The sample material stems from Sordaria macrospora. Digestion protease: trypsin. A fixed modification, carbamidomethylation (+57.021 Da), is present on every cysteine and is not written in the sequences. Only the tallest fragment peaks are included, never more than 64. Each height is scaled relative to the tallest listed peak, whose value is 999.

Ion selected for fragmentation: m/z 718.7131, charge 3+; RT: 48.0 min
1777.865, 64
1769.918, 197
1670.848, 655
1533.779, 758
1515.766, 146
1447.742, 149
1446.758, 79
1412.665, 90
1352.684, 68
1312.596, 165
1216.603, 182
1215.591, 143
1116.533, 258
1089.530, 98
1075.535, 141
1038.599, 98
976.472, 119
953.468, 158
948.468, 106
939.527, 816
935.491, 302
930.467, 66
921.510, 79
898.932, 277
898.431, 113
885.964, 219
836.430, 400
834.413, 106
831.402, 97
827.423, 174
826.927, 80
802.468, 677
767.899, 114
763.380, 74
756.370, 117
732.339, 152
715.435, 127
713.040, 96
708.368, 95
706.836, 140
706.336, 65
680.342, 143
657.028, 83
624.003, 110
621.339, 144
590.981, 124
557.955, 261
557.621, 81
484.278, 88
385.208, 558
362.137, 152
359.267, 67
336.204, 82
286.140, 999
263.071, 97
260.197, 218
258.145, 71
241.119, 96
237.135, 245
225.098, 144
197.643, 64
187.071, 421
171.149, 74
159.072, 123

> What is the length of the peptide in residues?
The peptide has 20 residues.

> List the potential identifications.
DAVVVHSSTGYVHSLNEVLK (confidence 0.99)

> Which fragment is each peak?
ion	m/z
y2+	260.197
y3+	359.267
y6+	715.435
y7+	802.468
y8+	939.527
y9+	1038.599
y13+	1446.758
y14+	1533.779
y15+	1670.848
y16+	1769.918
b2+	187.071
b3+	286.140
b4+	385.208
b5+	484.278
b6+	621.339
b7+	708.368
b10+	953.468
b11+	1116.533
b12+	1215.591
b17++	898.431
y8-H2O+	921.510
y15-H2O++	826.927
b17-H2O+	1777.865
a3+	258.145
prec-NH3+++	713.040
internal-HS	225.098
internal-VH	237.135
internal-VVH	336.204
b12+ isotope	1216.603

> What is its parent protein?
Protein DOM34 homolog (SMACR_09218, A0A8S8ZEQ6), residues 244 to 263.

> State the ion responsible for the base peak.
The signal at m/z 286.140 corresponds to b3+, namely the first 3 residues (DAV), charge 1+.